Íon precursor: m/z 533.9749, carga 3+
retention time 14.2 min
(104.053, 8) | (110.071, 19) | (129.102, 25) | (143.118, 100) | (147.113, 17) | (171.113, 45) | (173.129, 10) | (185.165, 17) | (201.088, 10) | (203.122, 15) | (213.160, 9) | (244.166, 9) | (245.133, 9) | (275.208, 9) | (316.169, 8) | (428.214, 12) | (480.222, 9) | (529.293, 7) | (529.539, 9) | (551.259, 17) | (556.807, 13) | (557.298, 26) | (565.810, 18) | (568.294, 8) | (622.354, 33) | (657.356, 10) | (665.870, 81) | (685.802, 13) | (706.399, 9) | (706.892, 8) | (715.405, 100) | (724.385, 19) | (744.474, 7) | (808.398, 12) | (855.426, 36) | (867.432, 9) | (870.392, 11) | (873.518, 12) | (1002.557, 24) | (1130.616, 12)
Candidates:
1) AVVSLQEENNKLKK, 99%
Chemical formula: C69H122N20O23 | Calculated mass: 1598.8992 Da | Share of listed intensity explained: 66% | Cleavages seen: 9 of 13 | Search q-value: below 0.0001 | Source protein: Alanine--tRNA ligase (alaS, F0RBR1) | Position in protein: 729-742 | Protein's organism: Cellulophaga lytica
Assigned peaks: {"y1-H2O": 129.10, "a2": 143.12, "y1": 147.11, "b2": 171.11, "y2": 275.21, "y9-H2O++": 556.81, "y9-NH3++": 557.30, "y9++": 565.81, "y10++": 622.35, "y11-NH3++": 657.36, "y11++": 665.87, "y12-H2O++": 706.40, "y12-NH3++": 706.89, "y12++": 715.41, "y6": 744.47, "y7": 873.52, "y8": 1002.56, "y9": 1130.62}

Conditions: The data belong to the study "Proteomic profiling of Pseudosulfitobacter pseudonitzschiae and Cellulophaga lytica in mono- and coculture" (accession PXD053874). The study covers Cellulophaga lytica and Pseudosulfitobacter pseudonitzschiae. Recorded for this sample: material: cells from agar colonies; medium: RMAR agar (1.2% agar). Enzymatic digestion was performed using trypsin. Peptides were fragmented with HCD and the spectra were recorded on Orbitrap Exploris 480.